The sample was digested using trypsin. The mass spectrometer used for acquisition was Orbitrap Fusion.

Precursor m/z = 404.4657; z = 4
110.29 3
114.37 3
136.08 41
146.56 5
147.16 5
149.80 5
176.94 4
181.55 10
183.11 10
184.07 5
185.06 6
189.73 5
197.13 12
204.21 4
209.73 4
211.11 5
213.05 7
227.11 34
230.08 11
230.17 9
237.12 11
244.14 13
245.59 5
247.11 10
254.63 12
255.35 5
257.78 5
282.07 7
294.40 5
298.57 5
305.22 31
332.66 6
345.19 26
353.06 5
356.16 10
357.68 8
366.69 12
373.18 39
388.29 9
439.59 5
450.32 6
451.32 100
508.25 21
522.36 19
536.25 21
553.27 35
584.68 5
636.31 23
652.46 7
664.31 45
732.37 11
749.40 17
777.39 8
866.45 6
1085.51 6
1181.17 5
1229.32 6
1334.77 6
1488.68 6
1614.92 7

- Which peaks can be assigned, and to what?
  136.08 -> immonium Y, 227.11 -> b2-NH3+, 230.08 -> internal ND, 244.14 -> b2+, 305.22 -> intact tag, 332.66 -> b5++, 345.19 -> a3+, 356.16 -> b3-NH3+, 373.18 -> b3+, 451.32 -> y1+, 508.25 -> a4+, 522.36 -> y2+, 536.25 -> b4+, 636.31 -> a5+, 664.31 -> b5+, 749.40 -> a6+, 777.39 -> b6+

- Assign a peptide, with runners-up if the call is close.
  SREYQLNDSAK[+304.2071]
Confidence in the match: firm, 99%
Close rivals: none